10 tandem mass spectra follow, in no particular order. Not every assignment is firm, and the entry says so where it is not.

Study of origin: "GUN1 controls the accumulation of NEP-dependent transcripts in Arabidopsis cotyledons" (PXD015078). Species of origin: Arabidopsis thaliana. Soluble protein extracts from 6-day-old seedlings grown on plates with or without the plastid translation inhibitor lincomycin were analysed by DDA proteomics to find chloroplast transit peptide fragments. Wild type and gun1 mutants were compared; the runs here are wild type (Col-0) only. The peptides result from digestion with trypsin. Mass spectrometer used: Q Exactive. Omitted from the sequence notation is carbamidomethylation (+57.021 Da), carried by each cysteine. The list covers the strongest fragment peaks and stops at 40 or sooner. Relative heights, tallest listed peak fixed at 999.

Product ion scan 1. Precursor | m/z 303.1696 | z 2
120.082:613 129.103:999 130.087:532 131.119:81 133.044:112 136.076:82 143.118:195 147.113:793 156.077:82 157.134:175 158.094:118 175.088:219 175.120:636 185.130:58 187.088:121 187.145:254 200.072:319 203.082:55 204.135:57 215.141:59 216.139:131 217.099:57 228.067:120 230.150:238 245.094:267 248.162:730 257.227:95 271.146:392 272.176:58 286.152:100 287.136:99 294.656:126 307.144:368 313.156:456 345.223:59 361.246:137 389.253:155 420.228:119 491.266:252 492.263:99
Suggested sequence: not identified
Precursor neutral mass: 604.325 Da

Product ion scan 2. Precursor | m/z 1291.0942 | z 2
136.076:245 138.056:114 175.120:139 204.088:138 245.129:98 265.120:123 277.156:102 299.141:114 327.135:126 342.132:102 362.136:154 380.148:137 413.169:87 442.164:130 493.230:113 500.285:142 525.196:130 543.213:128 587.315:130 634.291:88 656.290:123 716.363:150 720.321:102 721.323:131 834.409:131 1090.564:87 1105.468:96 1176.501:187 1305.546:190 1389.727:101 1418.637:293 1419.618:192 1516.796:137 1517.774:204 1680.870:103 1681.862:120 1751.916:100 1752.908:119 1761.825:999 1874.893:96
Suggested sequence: no peptide assigned
Precursor neutral mass: 2580.174 Da

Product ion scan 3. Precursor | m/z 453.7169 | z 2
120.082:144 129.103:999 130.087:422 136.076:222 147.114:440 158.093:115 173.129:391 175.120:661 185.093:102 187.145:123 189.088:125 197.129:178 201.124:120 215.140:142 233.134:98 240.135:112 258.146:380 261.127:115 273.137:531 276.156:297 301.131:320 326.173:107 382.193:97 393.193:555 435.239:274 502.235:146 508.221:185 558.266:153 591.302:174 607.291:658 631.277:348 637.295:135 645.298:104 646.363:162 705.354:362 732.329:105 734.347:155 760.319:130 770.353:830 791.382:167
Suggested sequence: no reliable match
Precursor neutral mass: 905.419 Da

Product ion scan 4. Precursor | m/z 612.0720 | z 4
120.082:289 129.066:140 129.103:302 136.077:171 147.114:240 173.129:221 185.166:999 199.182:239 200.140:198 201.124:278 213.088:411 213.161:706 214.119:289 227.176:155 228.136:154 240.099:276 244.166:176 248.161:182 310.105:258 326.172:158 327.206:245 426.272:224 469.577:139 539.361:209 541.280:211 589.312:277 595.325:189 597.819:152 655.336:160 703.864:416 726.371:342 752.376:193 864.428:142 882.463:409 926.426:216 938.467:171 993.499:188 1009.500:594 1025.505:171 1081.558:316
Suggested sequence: not identified
Precursor neutral mass: 2444.259 Da

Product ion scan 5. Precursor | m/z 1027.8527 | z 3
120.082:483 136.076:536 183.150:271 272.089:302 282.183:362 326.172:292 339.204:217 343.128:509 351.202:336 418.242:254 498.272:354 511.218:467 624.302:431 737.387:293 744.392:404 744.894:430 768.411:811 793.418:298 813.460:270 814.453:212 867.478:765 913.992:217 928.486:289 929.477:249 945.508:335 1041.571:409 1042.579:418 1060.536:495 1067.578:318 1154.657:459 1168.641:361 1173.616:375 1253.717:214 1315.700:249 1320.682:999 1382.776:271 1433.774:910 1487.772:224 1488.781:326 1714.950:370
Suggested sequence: unidentified
Precursor neutral mass: 3080.536 Da

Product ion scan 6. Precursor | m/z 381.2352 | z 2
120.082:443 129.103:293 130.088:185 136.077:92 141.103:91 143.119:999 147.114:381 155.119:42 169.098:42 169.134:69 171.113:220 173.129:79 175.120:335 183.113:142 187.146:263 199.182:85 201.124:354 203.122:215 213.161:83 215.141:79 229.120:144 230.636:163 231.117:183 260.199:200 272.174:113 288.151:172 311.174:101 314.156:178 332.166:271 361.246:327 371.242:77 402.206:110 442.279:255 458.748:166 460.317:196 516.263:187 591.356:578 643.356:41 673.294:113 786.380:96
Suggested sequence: AVMVTLK
How sure: fairly high, 90%
Theoretical neutral mass: 760.4517 Da | Explained intensity: 47% | Precursor neutral mass: 760.456 Da
Explained peaks: {"129.10": "y1-H2O", "130.09": "y1-NH3", "143.12": "a2", "147.11": "y1", "171.11": "b2", "260.20": "y2", "314.16": "int MVT-H2O", "332.17": "int MVT", "361.25": "y3", "460.32": "y4", "591.36": "y5"}

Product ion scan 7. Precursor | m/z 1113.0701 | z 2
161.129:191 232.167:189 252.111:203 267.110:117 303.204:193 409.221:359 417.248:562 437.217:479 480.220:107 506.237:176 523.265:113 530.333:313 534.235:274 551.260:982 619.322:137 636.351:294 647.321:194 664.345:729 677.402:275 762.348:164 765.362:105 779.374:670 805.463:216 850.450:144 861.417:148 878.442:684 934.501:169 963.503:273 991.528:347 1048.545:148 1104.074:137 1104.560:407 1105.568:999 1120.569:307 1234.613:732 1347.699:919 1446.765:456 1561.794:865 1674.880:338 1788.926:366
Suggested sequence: unassigned
Precursor neutral mass: 2224.126 Da

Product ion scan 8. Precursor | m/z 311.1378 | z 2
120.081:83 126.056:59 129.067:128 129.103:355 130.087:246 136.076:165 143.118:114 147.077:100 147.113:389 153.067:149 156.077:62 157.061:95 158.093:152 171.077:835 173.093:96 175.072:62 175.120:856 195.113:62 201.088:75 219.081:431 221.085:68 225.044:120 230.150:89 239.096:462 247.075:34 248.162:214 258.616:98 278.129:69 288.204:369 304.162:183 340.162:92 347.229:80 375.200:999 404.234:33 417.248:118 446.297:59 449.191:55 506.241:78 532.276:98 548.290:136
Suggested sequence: not identified
Precursor neutral mass: 620.261 Da

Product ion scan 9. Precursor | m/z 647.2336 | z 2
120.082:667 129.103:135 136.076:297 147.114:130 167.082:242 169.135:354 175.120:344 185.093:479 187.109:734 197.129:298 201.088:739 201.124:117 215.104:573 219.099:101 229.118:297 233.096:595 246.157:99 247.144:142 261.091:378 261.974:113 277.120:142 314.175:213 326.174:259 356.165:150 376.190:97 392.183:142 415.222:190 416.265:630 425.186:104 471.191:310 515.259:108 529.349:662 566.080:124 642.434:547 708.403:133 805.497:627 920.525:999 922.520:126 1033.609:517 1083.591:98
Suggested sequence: unidentified
Precursor neutral mass: 1292.453 Da

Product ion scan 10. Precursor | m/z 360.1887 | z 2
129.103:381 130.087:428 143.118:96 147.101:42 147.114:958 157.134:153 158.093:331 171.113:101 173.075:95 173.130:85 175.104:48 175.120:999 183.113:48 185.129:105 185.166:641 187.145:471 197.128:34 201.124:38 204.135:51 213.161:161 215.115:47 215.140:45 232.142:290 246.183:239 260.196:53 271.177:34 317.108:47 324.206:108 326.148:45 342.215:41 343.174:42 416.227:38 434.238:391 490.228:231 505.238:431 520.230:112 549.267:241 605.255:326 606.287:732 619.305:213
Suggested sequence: LGDGTTR
How sure: medium, 80%
Precursor neutral mass: 718.363 Da
Explained peaks: {"143.12": "a2", "158.09": "y1-NH3", "171.11": "b2", "175.12": "y1", "416.23": "y4-H2O", "434.24": "y4", "549.27": "y5", "606.29": "y6"}